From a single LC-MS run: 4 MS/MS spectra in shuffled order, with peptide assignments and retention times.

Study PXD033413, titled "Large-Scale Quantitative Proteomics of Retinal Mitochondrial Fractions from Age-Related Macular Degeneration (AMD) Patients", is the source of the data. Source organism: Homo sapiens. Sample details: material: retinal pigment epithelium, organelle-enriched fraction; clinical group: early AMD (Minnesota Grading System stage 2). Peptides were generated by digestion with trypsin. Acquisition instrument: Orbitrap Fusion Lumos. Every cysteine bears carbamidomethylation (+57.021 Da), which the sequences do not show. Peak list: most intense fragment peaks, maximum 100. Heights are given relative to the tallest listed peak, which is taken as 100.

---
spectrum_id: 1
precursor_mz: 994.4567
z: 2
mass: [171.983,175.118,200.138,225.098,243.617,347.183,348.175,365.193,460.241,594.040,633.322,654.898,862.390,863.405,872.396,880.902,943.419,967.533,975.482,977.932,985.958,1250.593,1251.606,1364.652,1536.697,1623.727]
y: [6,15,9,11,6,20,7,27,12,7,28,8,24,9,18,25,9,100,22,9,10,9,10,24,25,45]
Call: NLHSGDNFQLNDSEIER
Reliability: firm, 99%
Fragment ions: 175.118 = y1; 200.138 = a2; 225.098 = int(HS); 347.183 = b3-18; 365.193 = b3; 633.322 = y5; 862.390 = y7; 872.396 = y15-17^2; 880.902 = y15^2; 975.482 = y8; 985.958 = prec-17^2; 1250.593 = y10; 1251.606 = y10 M+1; 1364.652 = y11; 1536.697 = y13; 1623.727 = y14
RT (min): 50.3

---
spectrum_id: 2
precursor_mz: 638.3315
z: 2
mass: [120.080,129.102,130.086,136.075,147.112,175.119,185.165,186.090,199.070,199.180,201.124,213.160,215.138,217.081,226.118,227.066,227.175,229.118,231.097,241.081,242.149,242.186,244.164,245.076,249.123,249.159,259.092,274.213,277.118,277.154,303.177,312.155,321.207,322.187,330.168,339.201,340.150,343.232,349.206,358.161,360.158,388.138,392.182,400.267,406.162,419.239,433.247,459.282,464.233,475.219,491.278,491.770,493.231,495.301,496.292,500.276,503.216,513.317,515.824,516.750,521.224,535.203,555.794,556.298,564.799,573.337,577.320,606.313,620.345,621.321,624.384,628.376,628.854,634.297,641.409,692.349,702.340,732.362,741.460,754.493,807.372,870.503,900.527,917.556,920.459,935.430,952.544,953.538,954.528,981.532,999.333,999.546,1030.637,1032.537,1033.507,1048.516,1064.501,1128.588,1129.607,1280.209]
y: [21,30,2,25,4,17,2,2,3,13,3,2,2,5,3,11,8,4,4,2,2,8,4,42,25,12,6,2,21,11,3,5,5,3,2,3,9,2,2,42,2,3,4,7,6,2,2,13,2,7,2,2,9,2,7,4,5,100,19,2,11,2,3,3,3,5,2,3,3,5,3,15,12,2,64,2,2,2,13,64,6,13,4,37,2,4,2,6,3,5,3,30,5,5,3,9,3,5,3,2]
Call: FEEELDIRPK
Reliability: firm, 99%
Fragment ions: 120.080 = F immonium; 129.102 = y1-18; 130.086 = y1-17; 147.112 = y1; 244.164 = y2; 249.123 = a2; 277.118 = b2; 340.150 = int(ELD-18); 358.161 = int(ELD); 400.267 = y3; 406.162 = b3; 500.276 = y8^2; 516.750 = b8^2; 535.203 = b4; 555.794 = y9-18^2; 556.298 = y9-18^2 M+1; 564.799 = y9^2; 628.376 = y5; 741.460 = y6; 870.503 = y7; 981.532 = y8-18; 999.546 = y8; 1128.588 = y9
RT (min): 46.8

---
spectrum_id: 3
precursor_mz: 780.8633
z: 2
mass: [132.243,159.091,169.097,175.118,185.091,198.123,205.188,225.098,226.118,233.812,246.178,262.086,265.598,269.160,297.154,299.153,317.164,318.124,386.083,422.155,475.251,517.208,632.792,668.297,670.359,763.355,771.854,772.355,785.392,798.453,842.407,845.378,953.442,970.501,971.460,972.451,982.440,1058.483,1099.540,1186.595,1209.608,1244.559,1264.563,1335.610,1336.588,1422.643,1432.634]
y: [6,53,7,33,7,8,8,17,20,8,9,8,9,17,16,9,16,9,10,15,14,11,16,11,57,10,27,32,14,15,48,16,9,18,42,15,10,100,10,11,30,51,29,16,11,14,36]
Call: KGMWSEGN(+0.98)GSHTIR
Reliability: firm, 99%
Fragment ions: 159.091 = W immonium; 169.097 = b2-17; 175.118 = y1; 225.098 = int(SH); 299.153 = b3-18; 317.164 = b3; 318.124 = int(MW); 670.359 = y6; 771.854 = prec-18^2; 772.355 = prec-17^2; 785.392 = y7; 842.407 = y8; 953.442 = y9-18; 971.460 = y9; 1058.483 = y10; 1244.559 = y11; 1432.634 = y13
RT (min): 28.0

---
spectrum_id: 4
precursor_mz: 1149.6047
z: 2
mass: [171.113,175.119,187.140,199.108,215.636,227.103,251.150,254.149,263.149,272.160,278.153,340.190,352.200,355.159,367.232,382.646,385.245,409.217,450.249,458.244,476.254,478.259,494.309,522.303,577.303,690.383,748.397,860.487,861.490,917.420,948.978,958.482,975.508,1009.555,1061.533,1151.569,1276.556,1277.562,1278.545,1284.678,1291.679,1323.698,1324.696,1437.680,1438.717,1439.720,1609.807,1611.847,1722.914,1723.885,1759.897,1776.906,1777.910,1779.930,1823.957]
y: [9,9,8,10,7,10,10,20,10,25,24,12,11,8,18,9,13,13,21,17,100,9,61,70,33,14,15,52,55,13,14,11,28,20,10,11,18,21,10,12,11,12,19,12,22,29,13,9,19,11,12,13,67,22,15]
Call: GITLHPELFSIDN(+0.98)GLLTPTMK
Reliability: firm, 99%
Fragment ions: 171.113 = b2; 199.108 = int(TP); 227.103 = int(PE); 251.150 = int(LH); 254.149 = b3-18; 272.160 = b3; 278.153 = y2; 352.200 = int(TLH); 367.232 = b4-18; 385.245 = b4; 458.244 = y4-18; 476.254 = y4; 494.309 = a5; 522.303 = b5; 577.303 = y5; 690.383 = y6; 748.397 = b7; 860.487 = y8; 861.490 = b8; 948.978 = y17-17^2; 958.482 = y9-17; 975.508 = y9; 1323.698 = b12; 1324.696 = b12 M+1; 1438.717 = b13; 1439.720 = b13 M+1; 1759.897 = y16-17; 1776.906 = y16
RT (min): 138.2